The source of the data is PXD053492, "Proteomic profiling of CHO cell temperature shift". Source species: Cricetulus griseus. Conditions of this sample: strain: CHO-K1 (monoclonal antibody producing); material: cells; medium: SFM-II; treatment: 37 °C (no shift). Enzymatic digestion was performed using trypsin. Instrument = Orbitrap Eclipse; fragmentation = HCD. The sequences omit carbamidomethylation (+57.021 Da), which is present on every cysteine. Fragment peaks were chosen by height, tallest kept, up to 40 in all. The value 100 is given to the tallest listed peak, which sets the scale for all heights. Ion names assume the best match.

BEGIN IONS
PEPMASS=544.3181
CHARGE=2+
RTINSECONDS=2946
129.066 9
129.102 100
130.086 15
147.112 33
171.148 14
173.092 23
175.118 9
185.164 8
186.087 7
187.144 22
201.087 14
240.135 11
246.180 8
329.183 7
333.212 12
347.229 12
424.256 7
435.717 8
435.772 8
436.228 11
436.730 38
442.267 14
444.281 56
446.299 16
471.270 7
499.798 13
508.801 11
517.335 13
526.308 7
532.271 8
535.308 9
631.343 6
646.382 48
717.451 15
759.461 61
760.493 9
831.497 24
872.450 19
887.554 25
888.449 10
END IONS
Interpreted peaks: 129.102 y1-H2O+ | 130.086 y1-NH3+ | 147.112 y1+ | 173.092 a2+ | 201.087 b2+ | 246.180 y2+ | 329.183 b3+ | 333.212 y3+ | 424.256 b4-H2O+ | 435.772 y8-NH3++ | 442.267 b4+ | 444.281 y8++ | 446.299 y4+ | 471.270 b9++ | 499.798 y9-H2O++ | 508.801 y9++ | 517.335 y5+ | 535.308 prec-H2O++ | 646.382 y6+ | 759.461 y7+ | 887.554 y8+
Putative peptide: AEKLEALSVK (0.99)
Calculated monoisotopic mass: 1086.6285 Da
Error: -6.3 ppm
Bond coverage: 9 of 9
Observed mass: 1086.622 Da
Residues whose order the peaks leave open: none